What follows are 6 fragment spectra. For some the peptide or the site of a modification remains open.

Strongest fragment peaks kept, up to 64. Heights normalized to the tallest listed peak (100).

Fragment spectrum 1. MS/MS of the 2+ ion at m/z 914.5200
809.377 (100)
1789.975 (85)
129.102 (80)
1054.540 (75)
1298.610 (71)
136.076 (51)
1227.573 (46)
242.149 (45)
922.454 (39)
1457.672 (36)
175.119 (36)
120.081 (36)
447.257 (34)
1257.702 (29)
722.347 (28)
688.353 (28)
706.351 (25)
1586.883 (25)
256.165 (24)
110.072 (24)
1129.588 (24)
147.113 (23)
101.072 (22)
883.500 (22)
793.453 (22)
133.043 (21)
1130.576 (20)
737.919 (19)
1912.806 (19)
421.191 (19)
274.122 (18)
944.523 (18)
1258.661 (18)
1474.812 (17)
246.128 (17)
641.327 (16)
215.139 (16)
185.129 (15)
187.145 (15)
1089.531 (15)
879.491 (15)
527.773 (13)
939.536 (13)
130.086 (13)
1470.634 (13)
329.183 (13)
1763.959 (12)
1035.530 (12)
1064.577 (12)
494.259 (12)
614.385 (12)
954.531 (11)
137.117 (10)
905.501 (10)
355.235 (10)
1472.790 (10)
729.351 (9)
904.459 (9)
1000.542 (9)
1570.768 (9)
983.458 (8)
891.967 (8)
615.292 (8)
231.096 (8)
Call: IQLSKKEEELQAALAR as its M+1 isotope
ID confidence: 80%
Observed mass: 1827.025 Da (M+1 peak)
Fragment ions: 101.072: Q immonium, 175.119: y1, 242.149: b2, 355.235: b3, 793.453: y14++, 905.501: precursor-NH3++, 1000.542: y9, 1129.588: y10, 1257.702: y11, 1472.790: y13

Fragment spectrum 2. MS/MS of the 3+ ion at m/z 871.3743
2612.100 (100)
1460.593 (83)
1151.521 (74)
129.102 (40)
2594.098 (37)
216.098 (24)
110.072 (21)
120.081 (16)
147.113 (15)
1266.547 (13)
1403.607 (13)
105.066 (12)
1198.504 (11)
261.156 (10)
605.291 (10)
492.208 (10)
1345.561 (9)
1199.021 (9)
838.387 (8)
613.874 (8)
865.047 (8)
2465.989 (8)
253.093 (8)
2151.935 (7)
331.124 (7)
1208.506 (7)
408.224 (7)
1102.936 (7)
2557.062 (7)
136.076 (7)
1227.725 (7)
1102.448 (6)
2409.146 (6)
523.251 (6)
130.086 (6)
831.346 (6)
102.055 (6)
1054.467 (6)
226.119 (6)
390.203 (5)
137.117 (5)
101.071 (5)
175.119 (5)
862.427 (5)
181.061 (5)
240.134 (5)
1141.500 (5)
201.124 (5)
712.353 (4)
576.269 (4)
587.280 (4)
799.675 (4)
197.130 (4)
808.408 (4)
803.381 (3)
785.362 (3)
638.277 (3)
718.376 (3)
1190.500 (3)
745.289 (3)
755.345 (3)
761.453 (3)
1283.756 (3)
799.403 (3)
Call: SQDEQKDTFEHDPSESLDDFNK as its M+1 isotope
ID confidence: 99%
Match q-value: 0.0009 | Protein match: BCL2 associated transcription factor 1 (BCLAF1, A0A1D5PC74) | Species: Gallus gallus | Observed mass: 2611.101 Da (M+1 peak)
Fragment ions: 101.071: Q immonium, 102.055: E immonium, 110.072: H immonium, 120.081: F immonium, 129.102: y1-H2O, 130.086: y1-NH3, 147.113: y1, 201.124: int. SL, 216.098: b2, 253.093: int. HD, 261.156: y2, 331.124: b3, 408.224: y3, 523.251: y4, 576.269: y10++, 638.277: y5, 831.346: b7, 838.387: y7, 1054.467: y9, 1102.448: b19++, 1151.521: y10, 1190.500: b10-H2O, 1198.504: y20++, 1208.506: b10, 1266.547: y11, 1345.561: b11, 1403.607: y12, 1460.593: b12, 2151.935: y18

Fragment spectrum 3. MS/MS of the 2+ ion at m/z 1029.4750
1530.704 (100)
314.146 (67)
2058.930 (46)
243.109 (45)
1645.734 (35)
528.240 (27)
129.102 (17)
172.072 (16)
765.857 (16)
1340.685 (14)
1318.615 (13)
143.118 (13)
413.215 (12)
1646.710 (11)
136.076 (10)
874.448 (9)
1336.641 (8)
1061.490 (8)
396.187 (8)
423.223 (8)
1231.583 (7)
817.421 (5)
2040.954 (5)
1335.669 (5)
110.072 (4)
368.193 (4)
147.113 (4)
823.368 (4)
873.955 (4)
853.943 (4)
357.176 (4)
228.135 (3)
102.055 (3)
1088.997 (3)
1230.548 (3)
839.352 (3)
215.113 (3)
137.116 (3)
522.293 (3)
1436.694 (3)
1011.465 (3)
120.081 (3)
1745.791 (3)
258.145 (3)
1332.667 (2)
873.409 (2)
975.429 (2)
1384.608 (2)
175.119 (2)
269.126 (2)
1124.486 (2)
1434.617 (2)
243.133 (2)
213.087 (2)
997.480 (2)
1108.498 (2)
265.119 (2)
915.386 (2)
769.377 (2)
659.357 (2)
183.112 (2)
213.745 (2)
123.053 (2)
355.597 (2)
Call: [+57.0215]-GGAAVDPDSGLEDSAHVFEK
ID confidence: 70%
Observed mass: 2056.935 Da
Fragment ions: 102.055: E immonium, 110.072: H immonium, 120.081: F immonium, 129.102: y1-H2O, 147.113: y1, 172.072: b2, 213.087: int. DP, 215.113: a3, 243.109: b3, 243.133: int. LE, 258.145: y2-H2O, 314.146: b4, 357.176: int. AAVD, 413.215: b5, 423.223: y3, 522.293: y4, 528.240: b6, 659.357: y5, 765.857: y14++, 817.421: y7, 823.368: y15++, 1061.490: y9, 1108.498: b12-H2O, 1231.583: y11, 1318.615: y12, 1530.704: y14, 1645.734: y15

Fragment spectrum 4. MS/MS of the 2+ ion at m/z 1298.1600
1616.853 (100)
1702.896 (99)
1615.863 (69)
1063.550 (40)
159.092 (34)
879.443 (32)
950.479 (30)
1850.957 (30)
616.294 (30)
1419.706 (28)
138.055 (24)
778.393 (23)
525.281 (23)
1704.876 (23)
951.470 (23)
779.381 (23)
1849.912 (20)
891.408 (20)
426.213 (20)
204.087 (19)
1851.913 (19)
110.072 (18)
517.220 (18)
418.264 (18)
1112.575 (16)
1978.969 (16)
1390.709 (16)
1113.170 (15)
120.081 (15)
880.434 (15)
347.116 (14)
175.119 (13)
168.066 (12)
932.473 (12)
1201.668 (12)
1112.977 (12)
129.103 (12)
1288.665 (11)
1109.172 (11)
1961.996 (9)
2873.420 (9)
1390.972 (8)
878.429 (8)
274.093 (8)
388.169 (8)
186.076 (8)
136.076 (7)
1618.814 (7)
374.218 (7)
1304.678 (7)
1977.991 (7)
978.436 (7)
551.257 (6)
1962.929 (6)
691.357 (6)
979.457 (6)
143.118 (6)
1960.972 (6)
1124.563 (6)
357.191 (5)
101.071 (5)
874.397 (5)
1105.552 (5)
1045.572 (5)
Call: GIWC[+57.0215]VQFSPVDQILATSSADGTLK as its M+2 isotope
ID confidence: 99%
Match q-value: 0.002 | Observed mass: 2594.305 Da (M+2 peak)
Fragment ions: 101.071: Q immonium, 120.081: F immonium, 129.103: y1-H2O, 143.118: a2, 159.092: W immonium, 347.116: int. WC[+57.0215], 357.191: b3, 418.264: y4, 517.220: b4, 616.294: b5, 691.357: y7, 778.393: y8, 874.397: b7-NH3, 879.443: y9, 891.408: b7, 932.473: y10-H2O, 950.479: y10, 978.436: b8, 1045.572: y11-H2O, 1063.550: y11, 1419.706: y14, 1615.863: y16, 1616.853: y16 M+1, 1702.896: y17, 1960.972: y19-NH3, 1977.991: y19

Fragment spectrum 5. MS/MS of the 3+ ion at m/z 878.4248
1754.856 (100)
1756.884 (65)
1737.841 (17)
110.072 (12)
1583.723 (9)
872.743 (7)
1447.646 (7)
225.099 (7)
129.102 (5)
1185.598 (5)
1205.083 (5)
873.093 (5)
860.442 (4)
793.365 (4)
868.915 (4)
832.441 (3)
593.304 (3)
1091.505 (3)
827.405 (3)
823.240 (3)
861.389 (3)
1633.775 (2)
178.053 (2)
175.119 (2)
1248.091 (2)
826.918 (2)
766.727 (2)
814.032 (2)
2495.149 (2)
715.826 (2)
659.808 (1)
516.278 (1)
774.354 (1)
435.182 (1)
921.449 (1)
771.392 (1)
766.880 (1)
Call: HSYFEKPKADDEPTDIDKGPGSAK as its M+1 isotope
ID confidence: 60%
Observed mass: 2632.253 Da (M+1 peak)
Fragment ions: 110.072: H immonium, 129.102: y1-H2O, 225.099: b2, 516.278: y6, 593.304: y12++, 659.808: b11++, 715.826: b12-NH3++, 774.354: b6-H2O, 1185.598: y12, 1248.091: y23++, 1447.646: b12, 2495.149: y23

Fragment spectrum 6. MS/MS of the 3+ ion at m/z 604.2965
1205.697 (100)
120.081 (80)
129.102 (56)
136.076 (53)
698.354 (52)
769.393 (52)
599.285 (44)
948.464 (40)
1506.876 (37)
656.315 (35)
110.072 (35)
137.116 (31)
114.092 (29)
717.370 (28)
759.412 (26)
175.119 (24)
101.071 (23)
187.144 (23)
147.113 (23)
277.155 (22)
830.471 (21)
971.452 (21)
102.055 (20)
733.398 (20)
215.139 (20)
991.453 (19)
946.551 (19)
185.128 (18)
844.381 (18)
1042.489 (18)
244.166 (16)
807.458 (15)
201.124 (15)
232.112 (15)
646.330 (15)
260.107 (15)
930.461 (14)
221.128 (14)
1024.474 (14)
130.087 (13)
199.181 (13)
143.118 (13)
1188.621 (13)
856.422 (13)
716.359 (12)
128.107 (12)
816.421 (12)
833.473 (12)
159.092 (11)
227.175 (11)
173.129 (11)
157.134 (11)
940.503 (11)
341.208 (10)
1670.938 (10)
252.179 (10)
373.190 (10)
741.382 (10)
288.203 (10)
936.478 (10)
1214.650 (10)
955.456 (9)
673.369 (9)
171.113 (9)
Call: R[+10.0083]MATEVAADSLGEEWK[+8.0142]
ID confidence: 98%
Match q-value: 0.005 | Observed mass: 1809.868 Da
Fragment ions: 102.055: E immonium, 137.116: y1-H2O, 159.092: W immonium, 341.208: y2, 599.285: b5, 656.315: y5, 698.354: b6, 769.393: b7, 955.456: b9, 971.452: y8, 1024.474: b10-H2O, 1042.489: b10

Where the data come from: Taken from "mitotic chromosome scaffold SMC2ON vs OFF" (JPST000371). Organism(s): Gallus gallus. The peptides result from digestion with trypsin. The instrument used was LTQ Orbitrap Velos.